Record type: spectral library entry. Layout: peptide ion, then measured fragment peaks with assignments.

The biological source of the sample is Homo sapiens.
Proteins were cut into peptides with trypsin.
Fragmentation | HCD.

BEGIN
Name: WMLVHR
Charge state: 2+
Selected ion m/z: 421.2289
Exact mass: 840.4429
#m/z,intensité,attribution
524.330,999,y4
412.715,643,prec-NH3++
655.371,613,y5
159.092,527,Imm-W
472.287,313,
411.246,303,y3
672.404,284,
175.119,271,y1
290.132,267,a2
149.071,231,
170.060,210,
218.100,150,
242.129,135,
132.081,133,
318.127,132,b2
312.178,125,y2
143.118,106,
120.081,105,
571.355,97,
743.445,95,
144.081,87,
171.113,79,
173.128,70,
374.715,70,
710.375,69,
363.220,67,
130.065,66,
255.145,64,
273.105,59,
295.151,58,y2-NH3
225.102,56,
725.335,56,
398.719,49,
110.072,49,Imm-H
301.100,49,
170.097,47,
201.124,45,
254.149,45,
363.180,44,
668.325,42,
END
Match probability: 99%